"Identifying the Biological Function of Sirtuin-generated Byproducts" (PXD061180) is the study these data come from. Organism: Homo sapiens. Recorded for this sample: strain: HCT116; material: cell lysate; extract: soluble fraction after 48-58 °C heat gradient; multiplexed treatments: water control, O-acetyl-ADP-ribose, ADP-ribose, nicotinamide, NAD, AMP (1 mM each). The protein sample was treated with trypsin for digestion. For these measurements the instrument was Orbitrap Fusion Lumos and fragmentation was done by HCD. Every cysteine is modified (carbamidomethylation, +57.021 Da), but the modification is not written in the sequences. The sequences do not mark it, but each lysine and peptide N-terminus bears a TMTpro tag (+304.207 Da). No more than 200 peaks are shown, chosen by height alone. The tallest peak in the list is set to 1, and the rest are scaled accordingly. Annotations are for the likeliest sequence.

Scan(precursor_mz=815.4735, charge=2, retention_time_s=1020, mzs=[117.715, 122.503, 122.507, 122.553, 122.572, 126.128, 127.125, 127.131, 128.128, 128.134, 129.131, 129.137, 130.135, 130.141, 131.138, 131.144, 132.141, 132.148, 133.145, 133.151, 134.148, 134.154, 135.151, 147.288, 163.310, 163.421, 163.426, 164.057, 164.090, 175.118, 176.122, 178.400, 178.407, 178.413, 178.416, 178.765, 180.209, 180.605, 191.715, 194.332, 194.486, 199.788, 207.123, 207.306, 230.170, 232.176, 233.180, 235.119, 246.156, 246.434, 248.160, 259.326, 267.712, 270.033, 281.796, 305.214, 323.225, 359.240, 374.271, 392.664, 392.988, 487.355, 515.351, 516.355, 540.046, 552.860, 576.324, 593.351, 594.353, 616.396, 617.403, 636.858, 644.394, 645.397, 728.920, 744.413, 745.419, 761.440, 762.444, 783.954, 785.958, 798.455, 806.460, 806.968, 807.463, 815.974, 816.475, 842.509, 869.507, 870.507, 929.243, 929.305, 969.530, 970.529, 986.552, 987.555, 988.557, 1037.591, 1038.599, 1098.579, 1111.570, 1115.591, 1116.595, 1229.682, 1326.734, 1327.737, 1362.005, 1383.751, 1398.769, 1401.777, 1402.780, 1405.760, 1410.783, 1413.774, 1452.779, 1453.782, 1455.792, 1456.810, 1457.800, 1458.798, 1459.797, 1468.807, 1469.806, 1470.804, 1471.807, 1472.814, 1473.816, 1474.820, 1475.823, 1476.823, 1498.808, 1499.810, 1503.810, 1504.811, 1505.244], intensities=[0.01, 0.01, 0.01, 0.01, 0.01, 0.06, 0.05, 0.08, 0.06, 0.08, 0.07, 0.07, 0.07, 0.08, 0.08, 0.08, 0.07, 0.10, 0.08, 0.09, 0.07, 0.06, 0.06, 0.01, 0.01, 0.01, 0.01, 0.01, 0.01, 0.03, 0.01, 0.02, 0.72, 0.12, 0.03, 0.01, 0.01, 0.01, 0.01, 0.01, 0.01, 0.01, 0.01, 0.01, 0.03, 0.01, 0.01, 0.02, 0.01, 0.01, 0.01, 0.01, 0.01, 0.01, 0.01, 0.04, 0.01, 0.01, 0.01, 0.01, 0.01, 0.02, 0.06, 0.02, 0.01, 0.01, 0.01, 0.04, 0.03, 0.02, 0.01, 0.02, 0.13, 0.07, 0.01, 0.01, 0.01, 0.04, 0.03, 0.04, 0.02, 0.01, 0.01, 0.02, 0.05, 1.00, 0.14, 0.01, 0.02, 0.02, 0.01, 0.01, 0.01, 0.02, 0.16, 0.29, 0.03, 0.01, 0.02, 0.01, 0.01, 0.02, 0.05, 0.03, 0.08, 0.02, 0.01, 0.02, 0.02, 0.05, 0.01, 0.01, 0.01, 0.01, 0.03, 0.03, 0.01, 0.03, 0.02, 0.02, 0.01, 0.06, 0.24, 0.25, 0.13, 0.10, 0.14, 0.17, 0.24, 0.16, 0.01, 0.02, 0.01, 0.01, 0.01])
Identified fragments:
175.118,y1 +R
246.156,y2 +A
359.240,y3 +L
593.351,y5 +PH
761.440,y7 +PA
986.552,y9 +PQ
1115.591,y10 +E
515.351,b2 +PL
644.394,b3 +E
869.507,b5 +PQ
1037.591,b7 +PA
576.324,y5-17
744.413,y7-17
969.530,y9-17
374.271,a1
487.355,a2
616.396,a3
806.460,parent-18^2
305.214,intact tag
126.128,reporter ion
127.125,reporter ion
127.131,reporter ion
128.128,reporter ion
128.134,reporter ion
129.131,reporter ion
129.137,reporter ion
130.135,reporter ion
130.141,reporter ion
131.138,reporter ion
131.144,reporter ion
132.141,reporter ion
132.148,reporter ion
133.145,reporter ion
133.151,reporter ion
134.148,reporter ion
134.154,reporter ion
135.151,reporter ion
176.122,y1 13C
516.355,b2 13C
594.353,y5 13C
617.403,a3 13C
645.397,b3 13C
762.444,y7 13C
Peptide: PLEPQPAPHLAR - 0.99
Elemental formula: C68[13C]7H121N19[15N]2O19 | Calculated monoisotopic mass: 1628.9323 Da | Mass error: +0.1 ppm | Intensity explained: 31% | Source protein: 116 kDa U5 small nuclear ribonucleoprotein component (EFTUD2, Q15029) | Location: 920-931 | Species: Homo sapiens